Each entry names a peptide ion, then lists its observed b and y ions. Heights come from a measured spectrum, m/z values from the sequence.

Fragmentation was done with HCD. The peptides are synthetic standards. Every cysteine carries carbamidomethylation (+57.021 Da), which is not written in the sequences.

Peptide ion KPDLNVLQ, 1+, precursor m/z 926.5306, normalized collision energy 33
147.076 / 18 = y1
226.155 / 19 = b2
260.160 / 16 = y2
341.182 / 22 = b3
359.229 / 3 = y3
454.266 / 36 = b4
568.309 / 32 = b5
586.356 / 4 = y5
667.377 / 100 = b6
780.461 / 83 = b7
798.436 / 16 = y7

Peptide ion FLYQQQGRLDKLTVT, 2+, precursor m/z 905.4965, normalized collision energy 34
219.134 / 9 = y2
261.160 / 100 = b2
320.182 / 2 = y3
424.223 / 17 = b3
552.282 / 9 = b4
625.320 / 8 = b10(2+)
680.340 / 10 = b5
689.367 / 9 = b11(2+)
745.909 / 30 = b12(2+)
775.420 / 4 = y13(2+)
796.433 / 23 = b13(2+)
808.399 / 3 = b6
831.962 / 8 = y14(2+)
845.967 / 3 = b14(2+)
945.573 / 2 = y8
1002.594 / 13 = y9
1021.521 / 12 = b8
1130.653 / 11 = y10
1134.605 / 10 = b9
1249.632 / 42 = b10
1258.711 / 16 = y11
1377.727 / 19 = b11
1386.770 / 14 = y12
1490.811 / 4 = b12
1549.833 / 14 = y13

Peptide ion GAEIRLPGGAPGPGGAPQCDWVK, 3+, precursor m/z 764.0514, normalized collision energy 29
129.066 / 2 = b2
147.113 / 8 = y1
246.181 / 4 = y2
258.108 / 2 = b3
426.240 / 1 = b9(2+)
432.261 / 7 = y3
461.759 / 6 = b10(2+)
466.718 / 17 = y7(2+)
510.285 / 4 = b11(2+)
527.294 / 4 = b5
538.796 / 6 = b12(2+)
547.287 / 2 = y4
587.322 / 1 = b13(2+)
607.785 / 45 = y11(2+)
615.833 / 3 = b14(2+)
636.296 / 9 = y12(2+)
640.378 / 8 = b6
644.344 / 6 = b15(2+)
679.862 / 9 = b16(2+)
684.822 / 80 = y13(2+)
707.318 / 5 = y5
720.340 / 3 = y14(2+)
794.452 / 4 = b8
825.888 / 3 = y17(2+)
835.377 / 2 = y6
851.473 / 7 = b9
922.510 / 100 = b10
932.429 / 54 = y7
960.481 / 2 = y19(2+)
1003.467 / 5 = y8
1017.023 / 2 = y20(2+)
1060.488 / 7 = y9
1076.585 / 22 = b12
1081.544 / 1 = y21(2+)
1117.510 / 9 = y10
1214.562 / 12 = y11
1271.584 / 9 = y12
1287.680 / 2 = b15
1358.718 / 4 = b16
1368.636 / 4 = y13

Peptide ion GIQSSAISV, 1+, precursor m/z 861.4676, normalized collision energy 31
171.113 / 34 = b2
205.118 / 20 = y2
299.171 / 93 = b3
318.202 / 9 = y3
386.203 / 39 = b4
389.239 / 1 = y4
473.235 / 14 = b5
476.271 / 3 = y5
544.273 / 100 = b6
563.304 / 3 = y6
657.357 / 19 = b7
691.362 / 3 = y7
744.389 / 6 = b8

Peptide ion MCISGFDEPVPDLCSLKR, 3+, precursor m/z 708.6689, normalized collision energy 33
175.119 / 7 = y1
292.078 / 42 = b2
303.214 / 2 = y2
388.726 / 4 = y6(2+)
405.162 / 9 = b3
416.298 / 1 = y3
446.239 / 2 = y7(2+)
492.194 / 3 = b4
494.766 / 43 = y8(2+)
503.330 / 5 = y4
549.216 / 2 = b5
592.826 / 7 = y10(2+)
657.348 / 2 = y11(2+)
663.361 / 9 = y5
696.284 / 2 = b6
714.861 / 1 = y12(2+)
776.445 / 20 = y6
788.395 / 1 = y13(2+)
811.311 / 5 = b7
816.906 / 4 = y14(2+)
860.422 / 8 = y15(2+)
891.472 / 8 = y7
916.964 / 4 = y16(2+)
940.354 / 9 = b8
988.524 / 100 = y8
996.979 / 1 = y17(2+)
1087.593 / 5 = y9
1184.646 / 32 = y10
1313.688 / 3 = y11
1428.715 / 2 = y12